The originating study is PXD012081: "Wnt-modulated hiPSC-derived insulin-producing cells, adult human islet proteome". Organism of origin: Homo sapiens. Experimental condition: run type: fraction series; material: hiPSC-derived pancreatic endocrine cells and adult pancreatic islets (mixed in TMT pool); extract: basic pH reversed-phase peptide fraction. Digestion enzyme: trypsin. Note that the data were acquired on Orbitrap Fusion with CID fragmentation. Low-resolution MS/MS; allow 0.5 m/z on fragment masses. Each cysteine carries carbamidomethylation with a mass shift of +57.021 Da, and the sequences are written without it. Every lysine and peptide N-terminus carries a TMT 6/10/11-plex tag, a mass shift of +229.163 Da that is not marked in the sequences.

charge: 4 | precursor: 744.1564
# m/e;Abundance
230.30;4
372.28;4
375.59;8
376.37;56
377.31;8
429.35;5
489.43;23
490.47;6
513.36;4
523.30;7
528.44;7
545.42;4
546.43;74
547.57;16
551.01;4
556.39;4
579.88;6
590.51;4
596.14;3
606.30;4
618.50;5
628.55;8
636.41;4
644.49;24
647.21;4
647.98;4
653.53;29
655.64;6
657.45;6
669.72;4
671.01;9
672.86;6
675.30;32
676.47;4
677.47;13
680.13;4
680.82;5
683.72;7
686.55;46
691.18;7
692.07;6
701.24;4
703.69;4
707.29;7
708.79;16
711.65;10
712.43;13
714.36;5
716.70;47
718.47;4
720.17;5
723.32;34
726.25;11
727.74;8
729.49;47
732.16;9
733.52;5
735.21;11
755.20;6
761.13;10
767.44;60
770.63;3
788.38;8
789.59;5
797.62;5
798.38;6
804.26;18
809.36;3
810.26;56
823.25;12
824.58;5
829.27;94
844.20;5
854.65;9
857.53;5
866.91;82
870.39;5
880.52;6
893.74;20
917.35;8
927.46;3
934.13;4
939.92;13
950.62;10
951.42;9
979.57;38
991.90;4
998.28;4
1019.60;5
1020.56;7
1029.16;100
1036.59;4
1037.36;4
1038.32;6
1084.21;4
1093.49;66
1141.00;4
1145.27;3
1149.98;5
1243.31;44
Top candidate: IKNENTEGSPQEDGVELEGLK
Confidence: near certain
Alternative assignments: none close
Molecular formula: C119[13C]12H216N29[15N]3O45
Bonds covered: 12 of 20
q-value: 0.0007
Protein match: DNA topoisomerase 2-alpha (TOP2A, P11388)
Taxon: Homo sapiens
Observed mass: 2972.596 Da
Fragment assignments:
1029.16: b15^2
829.27: b11^2
546.43: y3
1093.49: b16^2
376.37: y1
716.70: b9^2
1243.31: b19^2
979.57: b14^2
723.32: y11^2
675.30: y4
644.49: b7^2
489.43: y2
893.74: b12^2
547.57: y3+i
917.35: y6
377.31: y1+i
490.47: y2+i
657.45: y4-18
797.62: b3-17
844.20: y14^2
676.47: y4+i